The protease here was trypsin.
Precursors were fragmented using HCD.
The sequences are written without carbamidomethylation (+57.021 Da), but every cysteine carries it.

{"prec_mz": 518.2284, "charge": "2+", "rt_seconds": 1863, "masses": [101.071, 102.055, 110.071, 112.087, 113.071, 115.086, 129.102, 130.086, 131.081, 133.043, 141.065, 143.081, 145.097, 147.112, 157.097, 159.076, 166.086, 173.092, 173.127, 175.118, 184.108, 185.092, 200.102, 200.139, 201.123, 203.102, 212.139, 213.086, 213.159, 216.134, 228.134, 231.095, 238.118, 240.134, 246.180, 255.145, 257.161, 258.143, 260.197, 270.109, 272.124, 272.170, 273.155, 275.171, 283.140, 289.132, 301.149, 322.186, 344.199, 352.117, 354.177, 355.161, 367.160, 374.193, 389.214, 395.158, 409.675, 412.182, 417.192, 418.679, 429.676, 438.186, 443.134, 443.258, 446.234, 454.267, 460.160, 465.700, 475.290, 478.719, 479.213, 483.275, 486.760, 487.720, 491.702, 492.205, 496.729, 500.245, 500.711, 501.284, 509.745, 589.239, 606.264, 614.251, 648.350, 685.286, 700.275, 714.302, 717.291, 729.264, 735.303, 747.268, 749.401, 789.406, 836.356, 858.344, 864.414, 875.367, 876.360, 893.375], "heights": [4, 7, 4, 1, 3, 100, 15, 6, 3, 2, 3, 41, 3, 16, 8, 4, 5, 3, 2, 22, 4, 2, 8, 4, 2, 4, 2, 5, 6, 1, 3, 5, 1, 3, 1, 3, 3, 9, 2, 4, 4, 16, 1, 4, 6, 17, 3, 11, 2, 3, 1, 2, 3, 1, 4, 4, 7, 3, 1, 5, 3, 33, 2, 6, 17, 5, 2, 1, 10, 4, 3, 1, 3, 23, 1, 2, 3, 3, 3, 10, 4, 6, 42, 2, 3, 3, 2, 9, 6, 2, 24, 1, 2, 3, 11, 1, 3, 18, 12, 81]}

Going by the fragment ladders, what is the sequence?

The precursor appears at m/z 518.2284 with charge 2+; its neutral mass is 1034.442 Da.

y-ion series, C-terminus onward, starting at 19.018 (water plus a proton):
y1 147.112: +128.094 = K
y2 275.171: +128.059 = Q
y3 389.214: +114.043 = N
y4 446.234: +57.020 = G
y5 606.264: +160.030 = C(+57.02)
y6 735.303: +129.039 = E
y7 836.356: +101.053 = T
y8 893.375: +57.019 = G
Subtracting the last y ion from MH+: 142.07 = a gap consistent with A + A

With a proton (1.007) as the starting point, the b ladder from the N-terminus reads:
b 143.081: +142.074 = a gap consistent with A + A
b 200.102: +57.021 = G
b 301.149: +101.047 = T

These steps get as far as {142.074}GTECGNQK, leaving the gaps open.

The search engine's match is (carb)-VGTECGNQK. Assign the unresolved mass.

The gap of 142.074 is (carb)-V, calculated 142.074.
Whole peptide: calculated 1034.445 Da, measured 1034.442.

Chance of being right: 99%
Peak assignments: 101.071 (imm(Q)), 102.055 (imm(E)), 115.086 (a1), 129.102 (y1-H2O), 130.086 (y1-NH3), 131.081 (int GT-CO), 133.043 (imm(C(cam))), 141.065 (int GT-H2O), 143.081 (b1), 147.112 (y1), 159.076 (int GT), 200.102 (b2), 203.102 (int TE-CO), 213.086 (int TE-H2O), 231.095 (int TE), 257.161 (y2-H2O), 258.143 (y2-NH3), 273.155 (a3), 275.171 (y2), 283.140 (b3-H2O), 301.149 (b3), 389.214 (y3), 409.675 (y7-H2O++), 412.182 (b4-H2O), 418.679 (y7++), 438.186 (y8-H2O++), 446.234 (y4), 460.160 (int CGNQ), 589.239 (y5-NH3), 606.264 (y5), 717.291 (y6-H2O), 735.303 (y6), 836.356 (y7), 875.367 (y8-H2O), 893.375 (y8)